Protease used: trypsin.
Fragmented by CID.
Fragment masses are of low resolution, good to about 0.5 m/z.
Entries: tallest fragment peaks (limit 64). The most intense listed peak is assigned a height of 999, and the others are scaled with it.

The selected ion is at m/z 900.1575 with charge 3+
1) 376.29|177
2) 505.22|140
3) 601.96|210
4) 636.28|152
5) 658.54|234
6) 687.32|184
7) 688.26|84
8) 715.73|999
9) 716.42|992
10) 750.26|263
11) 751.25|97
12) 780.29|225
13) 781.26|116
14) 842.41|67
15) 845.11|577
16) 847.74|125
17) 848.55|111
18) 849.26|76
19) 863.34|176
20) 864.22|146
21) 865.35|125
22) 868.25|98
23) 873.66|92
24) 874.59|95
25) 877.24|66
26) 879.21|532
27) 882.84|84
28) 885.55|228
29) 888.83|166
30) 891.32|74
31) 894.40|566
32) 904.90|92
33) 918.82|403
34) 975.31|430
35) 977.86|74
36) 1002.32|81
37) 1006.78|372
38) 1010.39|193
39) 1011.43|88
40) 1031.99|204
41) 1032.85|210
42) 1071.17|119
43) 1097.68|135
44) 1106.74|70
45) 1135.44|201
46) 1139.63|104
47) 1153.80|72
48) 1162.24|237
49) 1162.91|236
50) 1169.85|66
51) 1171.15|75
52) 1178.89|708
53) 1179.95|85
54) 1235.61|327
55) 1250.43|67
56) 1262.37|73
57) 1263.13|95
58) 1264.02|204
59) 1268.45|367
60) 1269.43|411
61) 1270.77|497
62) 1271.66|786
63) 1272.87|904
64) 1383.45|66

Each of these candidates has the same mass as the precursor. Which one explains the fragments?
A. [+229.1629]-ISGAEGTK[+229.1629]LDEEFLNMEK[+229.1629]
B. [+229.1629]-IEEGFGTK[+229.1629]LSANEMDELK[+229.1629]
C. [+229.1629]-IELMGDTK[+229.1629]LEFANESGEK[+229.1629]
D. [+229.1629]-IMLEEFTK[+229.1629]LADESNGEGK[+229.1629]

Option A. Match counts for b and y ions: 26 for A, 7 for B, 8 for C and 6 for D.

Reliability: confident, 99%
Assignments:
y1: 376.29
y2: 505.22
b8++: 601.96
y3: 636.28
b9++: 658.54
b5: 687.32
b5 13C: 688.26
b10++: 715.73
y4: 750.26
y4 13C: 751.25
b11++: 780.29
b12++: 845.11
y5: 863.34
p-H2O+++: 894.40
b13++: 918.82
b14++: 975.31
y12++: 977.86
y13++: 1006.78
y6: 1010.39
y6 13C: 1011.43
b15++: 1031.99
y14++: 1071.17
b16++ or y15-H2O++: 1097.68
y15++: 1106.74
y16++: 1135.44
y7: 1139.63
b17++: 1162.24
y17++: 1178.89
y8-H2O: 1250.43
y8: 1268.45
y9: 1383.45